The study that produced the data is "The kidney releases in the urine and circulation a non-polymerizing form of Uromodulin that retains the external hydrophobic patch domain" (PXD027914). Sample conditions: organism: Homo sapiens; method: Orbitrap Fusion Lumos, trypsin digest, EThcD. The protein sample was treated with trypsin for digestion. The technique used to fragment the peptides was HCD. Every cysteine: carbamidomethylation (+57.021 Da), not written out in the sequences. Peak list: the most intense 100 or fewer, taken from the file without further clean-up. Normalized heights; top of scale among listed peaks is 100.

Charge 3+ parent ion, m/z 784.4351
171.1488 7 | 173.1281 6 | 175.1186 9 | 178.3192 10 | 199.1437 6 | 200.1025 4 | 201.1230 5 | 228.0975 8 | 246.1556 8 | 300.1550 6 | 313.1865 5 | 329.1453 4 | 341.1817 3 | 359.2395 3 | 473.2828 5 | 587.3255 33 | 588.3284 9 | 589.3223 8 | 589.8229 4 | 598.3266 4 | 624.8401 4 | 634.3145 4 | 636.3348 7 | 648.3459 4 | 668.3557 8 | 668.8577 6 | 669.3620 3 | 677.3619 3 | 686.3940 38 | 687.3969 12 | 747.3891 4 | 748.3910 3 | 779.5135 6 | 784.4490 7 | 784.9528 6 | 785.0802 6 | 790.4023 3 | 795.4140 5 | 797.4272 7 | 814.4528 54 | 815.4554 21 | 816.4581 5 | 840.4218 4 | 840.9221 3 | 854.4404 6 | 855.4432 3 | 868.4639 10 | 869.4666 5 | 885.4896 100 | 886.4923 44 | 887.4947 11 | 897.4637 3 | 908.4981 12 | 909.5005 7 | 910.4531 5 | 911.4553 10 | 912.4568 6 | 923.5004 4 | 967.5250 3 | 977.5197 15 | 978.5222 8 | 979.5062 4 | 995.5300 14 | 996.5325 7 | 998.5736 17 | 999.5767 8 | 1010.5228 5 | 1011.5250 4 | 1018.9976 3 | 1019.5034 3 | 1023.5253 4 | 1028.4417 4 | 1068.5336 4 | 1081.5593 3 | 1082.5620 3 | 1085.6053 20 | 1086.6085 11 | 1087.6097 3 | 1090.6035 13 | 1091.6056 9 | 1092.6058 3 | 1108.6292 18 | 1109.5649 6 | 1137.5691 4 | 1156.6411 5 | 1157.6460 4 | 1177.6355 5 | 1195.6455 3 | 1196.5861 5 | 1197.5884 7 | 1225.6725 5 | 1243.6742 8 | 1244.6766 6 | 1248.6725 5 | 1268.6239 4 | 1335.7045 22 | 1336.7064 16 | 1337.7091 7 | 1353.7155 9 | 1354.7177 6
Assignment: VVNPHTFLSISASIAQVNNIAR [0.99]
PTMs: none; Molecular formula: C104H171N31O31; Mass error: +3.3 ppm; Explained intensity: 78%; Bonds covered: 18 of 21
Interpreted peaks:
y(1) 175.1186
y(2) 246.1556
y(3) 359.2395
y(4) 473.2828
y(5) 587.3255
y(6) 686.3940
y(7) 814.4528
y(8) 885.4896
y(9) 998.5736
y(10) 1085.6053
y(11) 1156.6411
y(12) 1243.6742
b(2) 199.1437
b(3) 313.1865
b(6) 648.3459
b(7) 795.4140
b(8) 908.4981
b(9) 995.5300
b(11) 1195.6455
b(11)++ 598.3266
b(13) 1353.7155
b(13)++ 677.3619
y(7)-NH3 797.4272
y(8)-NH3 868.4639
y(12)-H2O 1225.6725
b(9)-H2O 977.5197
b(10)-H2O 1090.6035
b(11)-H2O 1177.6355
b(11)-H2O++ 589.3223
b(12)-H2O 1248.6725
b(12)-H2O++ 624.8401
b(13)-H2O 1335.7045
b(13)-H2O++ 668.3557
a(2) 171.1488
internal-LS-CO 173.1281
internal-AQ 200.1025
internal-LS 201.1230
y(5) isotope 588.3284
b(11)-H2O++ isotope 589.8229
b(13)-H2O++ isotope 668.8577
b(13)-H2O++ 2nd isotope 669.3620
y(6) isotope 687.3969
y(7) isotope 815.4554
y(7) 2nd isotope 816.4581
y(8)-NH3 isotope 869.4666
y(8) isotope 886.4923
y(8) 2nd isotope 887.4947
b(8) isotope 909.5005
b(9)-H2O isotope 978.5222
b(9) isotope 996.5325
y(9) isotope 999.5767
y(10) isotope 1086.6085
y(10) 2nd isotope 1087.6097
b(10)-H2O isotope 1091.6056
b(10)-H2O 2nd isotope 1092.6058
y(11) isotope 1157.6460
y(12) isotope 1244.6766
b(13)-H2O isotope 1336.7064
b(13)-H2O 2nd isotope 1337.7091
b(13) isotope 1354.7177